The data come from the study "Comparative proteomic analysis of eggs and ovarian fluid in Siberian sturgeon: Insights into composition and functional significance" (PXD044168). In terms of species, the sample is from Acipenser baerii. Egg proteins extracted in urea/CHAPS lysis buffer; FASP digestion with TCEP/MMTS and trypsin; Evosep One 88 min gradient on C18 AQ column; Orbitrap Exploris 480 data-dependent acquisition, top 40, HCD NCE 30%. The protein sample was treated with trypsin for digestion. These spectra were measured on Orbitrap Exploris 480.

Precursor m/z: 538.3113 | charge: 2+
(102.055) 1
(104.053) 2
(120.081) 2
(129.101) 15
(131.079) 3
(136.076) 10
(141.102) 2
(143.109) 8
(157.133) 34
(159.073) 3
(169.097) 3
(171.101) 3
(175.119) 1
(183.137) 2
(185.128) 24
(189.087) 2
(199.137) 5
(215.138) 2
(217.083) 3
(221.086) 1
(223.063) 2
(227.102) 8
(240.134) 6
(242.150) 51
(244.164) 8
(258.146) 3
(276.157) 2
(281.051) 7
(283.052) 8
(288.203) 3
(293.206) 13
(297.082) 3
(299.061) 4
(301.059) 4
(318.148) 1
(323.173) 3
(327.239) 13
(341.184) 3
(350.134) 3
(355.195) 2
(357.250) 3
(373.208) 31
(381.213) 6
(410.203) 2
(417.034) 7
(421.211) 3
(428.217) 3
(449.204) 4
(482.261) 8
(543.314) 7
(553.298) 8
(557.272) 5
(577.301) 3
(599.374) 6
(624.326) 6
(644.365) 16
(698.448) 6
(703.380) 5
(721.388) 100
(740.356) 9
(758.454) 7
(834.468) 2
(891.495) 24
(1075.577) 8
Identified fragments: {"120.08": "immonium F", "129.10": "y1-H2O", "141.10": "int PA-CO", "157.13": "a2", "169.10": "int PA", "185.13": "b2", "189.09": "int TS", "240.13": "int PAA", "242.15": "b3", "341.18": "int PAAT", "381.21": "y3", "428.22": "int PAATS", "482.26": "y4", "553.30": "y5", "703.38": "y7-H2O", "721.39": "y7", "834.47": "y8", "891.50": "y9"}
Assignment: ALGLPAATSFK (99%)
Modifications: none | Precursor error: +0.7 ppm | Cleavages seen: 6 of 10 | Precursor neutral mass: 1074.608 Da | Order taken from the database: A1-L2, P5-A6, S9-K11
Likely also present: YKYEGVILTGLPEK/3 at m/z 537.30, with y2 276.16, y3 373.21, y5 543.31, y6 644.37, b6 740.36